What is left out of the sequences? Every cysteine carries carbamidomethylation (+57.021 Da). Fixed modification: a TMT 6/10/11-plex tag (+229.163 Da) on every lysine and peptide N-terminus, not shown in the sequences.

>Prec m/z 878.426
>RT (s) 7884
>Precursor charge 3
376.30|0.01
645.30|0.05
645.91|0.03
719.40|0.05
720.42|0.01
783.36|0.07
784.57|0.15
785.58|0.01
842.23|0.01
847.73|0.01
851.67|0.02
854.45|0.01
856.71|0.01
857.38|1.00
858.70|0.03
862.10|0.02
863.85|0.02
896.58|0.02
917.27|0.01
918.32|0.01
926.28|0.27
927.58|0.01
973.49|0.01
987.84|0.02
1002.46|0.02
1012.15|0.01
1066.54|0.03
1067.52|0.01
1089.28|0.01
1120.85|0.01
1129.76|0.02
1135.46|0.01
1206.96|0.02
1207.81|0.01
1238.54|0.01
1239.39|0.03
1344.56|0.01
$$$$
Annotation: y8(2+) (645.30); y10(2+) (784.57); y13(2+) (926.28); b5 (783.36); b8 (1066.54); b10 (1344.56); b13(2+) (858.70); b8 13C (1067.52)
Sequence: YAM[+15.9949]GDAPDYDRSQWLNEK
Reliability: near certain
Modifications: oxidation on M3; Bond coverage: 4 of 17; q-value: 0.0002; Precursor neutral mass: 2632.256 Da; Residues whose order the peaks leave open: Y1-D5, A6-D8, Y9-D10, R11-Q13, W14-K18

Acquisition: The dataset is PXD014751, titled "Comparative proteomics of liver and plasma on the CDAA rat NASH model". The sample derives from Rattus norvegicus. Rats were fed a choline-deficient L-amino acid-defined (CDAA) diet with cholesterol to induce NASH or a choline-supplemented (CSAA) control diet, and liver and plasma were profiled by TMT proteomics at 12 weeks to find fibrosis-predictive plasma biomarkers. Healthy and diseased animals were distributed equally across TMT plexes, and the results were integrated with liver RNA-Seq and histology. Sample conditions: strain: Han Wistar (RjHan:WI); time: 12 weeks on diet; diet: CDAA and CSAA animals mixed in one TMT plex. The proteins had been digested by trypsin. Note that the data were acquired on Orbitrap Fusion Lumos with CID fragmentation. Expect fragment mass errors of up to 0.5 m/z.